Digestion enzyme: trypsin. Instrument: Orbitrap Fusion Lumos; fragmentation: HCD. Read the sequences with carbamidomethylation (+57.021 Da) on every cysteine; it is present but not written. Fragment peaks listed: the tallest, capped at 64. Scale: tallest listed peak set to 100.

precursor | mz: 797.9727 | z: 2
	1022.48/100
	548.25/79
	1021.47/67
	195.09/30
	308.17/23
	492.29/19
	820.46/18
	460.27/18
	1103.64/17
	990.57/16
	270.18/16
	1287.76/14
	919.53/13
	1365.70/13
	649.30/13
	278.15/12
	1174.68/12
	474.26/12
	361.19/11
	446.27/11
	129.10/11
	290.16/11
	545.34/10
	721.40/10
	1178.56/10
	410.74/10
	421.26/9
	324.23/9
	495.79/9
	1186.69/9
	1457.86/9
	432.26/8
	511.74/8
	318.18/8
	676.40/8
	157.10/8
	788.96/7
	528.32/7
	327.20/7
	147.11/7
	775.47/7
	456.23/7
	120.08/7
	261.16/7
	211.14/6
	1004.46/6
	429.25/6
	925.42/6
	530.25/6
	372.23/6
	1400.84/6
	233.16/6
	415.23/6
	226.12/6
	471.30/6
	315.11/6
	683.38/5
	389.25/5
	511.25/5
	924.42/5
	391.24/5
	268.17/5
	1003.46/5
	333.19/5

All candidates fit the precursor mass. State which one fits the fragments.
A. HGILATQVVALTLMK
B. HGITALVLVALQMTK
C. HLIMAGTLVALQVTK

A, i.e. HGILATQVVALTLMK. The b and y ion matches total 21 for A, 6 for B and 2 for C.

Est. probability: 0.99
Marked peaks: 147.11 y1, 278.15 y2, 391.24 y3, 676.40 y6, 775.47 y7, 1174.68 y11, 1287.76 y12, 1400.84 y13, 1457.86 y14, 195.09 b2, 308.17 b3, 421.26 b4, 492.29 b5, 721.40 b7, 820.46 b8, 410.74 b8^2, 919.53 b9, 460.27 b9^2, 990.57 b10, 495.79 b10^2, 1103.64 b11, 129.10 y1-H2O, 290.16 b3-H2O, 1186.69 b12-H2O, 788.96 parent-H2O^2, 327.20 internal-QVV
Another precursor seems to contribute: GVLFGVPGAFTPGCSK, charge 2, m/z 797.41; its peaks: 157.10 b2, 270.18 b3, 548.25 y5, 649.30 y6, 924.42 y9, 1021.47 y10